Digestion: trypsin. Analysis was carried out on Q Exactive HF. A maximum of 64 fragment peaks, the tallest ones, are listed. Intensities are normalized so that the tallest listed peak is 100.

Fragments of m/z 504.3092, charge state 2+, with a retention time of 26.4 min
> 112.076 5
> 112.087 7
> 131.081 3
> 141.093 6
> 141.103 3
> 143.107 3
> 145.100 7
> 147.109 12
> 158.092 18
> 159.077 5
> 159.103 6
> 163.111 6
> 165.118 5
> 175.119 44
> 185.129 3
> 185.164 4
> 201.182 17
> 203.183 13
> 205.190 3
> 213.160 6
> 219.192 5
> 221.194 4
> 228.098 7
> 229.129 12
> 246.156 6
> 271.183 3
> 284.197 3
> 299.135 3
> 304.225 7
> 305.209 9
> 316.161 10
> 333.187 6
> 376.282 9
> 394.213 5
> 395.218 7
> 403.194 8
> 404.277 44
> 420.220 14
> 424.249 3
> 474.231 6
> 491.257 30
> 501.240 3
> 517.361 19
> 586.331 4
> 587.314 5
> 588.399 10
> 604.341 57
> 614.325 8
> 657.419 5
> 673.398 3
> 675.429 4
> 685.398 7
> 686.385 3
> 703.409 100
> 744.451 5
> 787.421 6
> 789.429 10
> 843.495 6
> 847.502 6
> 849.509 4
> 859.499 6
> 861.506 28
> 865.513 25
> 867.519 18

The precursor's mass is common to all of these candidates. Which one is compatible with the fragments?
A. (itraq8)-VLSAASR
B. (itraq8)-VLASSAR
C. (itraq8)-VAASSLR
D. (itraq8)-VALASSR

Result: B, (itraq8)-VLASSAR. How many b and y ions match? 7 for A, 10 for B, 3 for C and 5 for D.

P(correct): 0.99
Fragment assignments: 112.087: immonium R-NH3, 131.081: internal AS-CO, 158.092: y1-NH3, 159.077: internal AS, 175.119: y1, 185.129: internal LA, 229.129: y2-NH3, 246.156: y2, 316.161: y3-NH3, 333.187: y3, 376.282: a1, 403.194: y4-NH3, 404.277: b1, 420.220: y4, 474.231: y5-NH3, 491.257: y5, 517.361: b2, 586.331: y6-H2O, 587.314: y6-NH3, 588.399: b3, 604.341: y6, 657.419: b4-H2O, 675.429: b4, 744.451: b5-H2O